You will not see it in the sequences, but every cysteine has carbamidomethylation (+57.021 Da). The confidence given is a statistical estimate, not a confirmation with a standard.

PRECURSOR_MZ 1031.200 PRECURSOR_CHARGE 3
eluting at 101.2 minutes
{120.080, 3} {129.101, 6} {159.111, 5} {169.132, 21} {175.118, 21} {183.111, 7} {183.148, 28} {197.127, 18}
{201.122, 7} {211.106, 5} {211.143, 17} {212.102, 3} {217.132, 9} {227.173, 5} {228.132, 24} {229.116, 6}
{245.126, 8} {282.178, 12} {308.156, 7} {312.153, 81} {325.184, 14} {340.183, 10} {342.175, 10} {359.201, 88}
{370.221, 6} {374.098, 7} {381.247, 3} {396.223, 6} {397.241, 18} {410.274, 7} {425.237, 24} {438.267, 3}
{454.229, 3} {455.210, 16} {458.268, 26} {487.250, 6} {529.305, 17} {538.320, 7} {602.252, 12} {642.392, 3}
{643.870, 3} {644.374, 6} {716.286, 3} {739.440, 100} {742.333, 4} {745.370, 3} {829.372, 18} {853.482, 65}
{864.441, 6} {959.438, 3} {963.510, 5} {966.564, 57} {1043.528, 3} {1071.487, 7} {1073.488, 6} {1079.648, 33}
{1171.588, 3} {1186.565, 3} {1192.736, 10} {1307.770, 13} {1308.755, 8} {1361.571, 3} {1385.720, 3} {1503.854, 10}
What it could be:
#1 INPIEDM[Oxidation]PFLEDGTPVDIILNPLAVPSR: confident
Modified residues: oxidation on M7 | Explained intensity: 85% | Cleavages seen: 16 of 27 | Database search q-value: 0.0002 | Source protein: DNA-directed RNA polymerase subunit beta (rpoB, Q9L0L0) | Species: Streptomyces coelicolor | Neutral mass: 3090.578 Da
Fragment assignments:
m/z 120.080: F immonium
m/z 169.132: int. PV-28
m/z 175.118: y1
m/z 183.148: int. PI-28
m/z 197.127: int. PV
m/z 201.122: int. DI-28
m/z 211.106: b2-17
m/z 211.143: int. PI
m/z 212.102: int. NP
m/z 227.173: int. II
m/z 228.132: b2
m/z 229.116: int. DI
m/z 245.126: y2-17
m/z 282.178: int. PLA
m/z 308.156: b3-17
m/z 312.153: int. PVD
m/z 325.184: b3
m/z 340.183: int. PIE
m/z 342.175: y3-17
m/z 359.201: y3
m/z 370.221: y7^2
m/z 381.247: int. PLAV
m/z 396.223: int. NPLA
m/z 410.274: a4
m/z 425.237: int. PVDI
m/z 438.267: b4
m/z 454.229: int. NPIE
m/z 455.210: int. PIED
m/z 458.268: y4
m/z 487.250: int. PFLE
m/z 529.305: y5
m/z 538.320: int. PVDII
m/z 642.392: y6
m/z 739.440: y7
m/z 829.372: b7
m/z 853.482: y8
m/z 966.564: y9
m/z 1073.488: b9
m/z 1079.648: y10
m/z 1186.565: b10
m/z 1192.736: y11

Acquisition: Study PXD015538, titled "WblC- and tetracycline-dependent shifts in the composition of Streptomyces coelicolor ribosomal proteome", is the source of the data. Organism(s): Streptomyces coelicolor A3(2). Cleavage enzyme: trypsin. Precursors were fragmented using HCD; instrument: Q Exactive.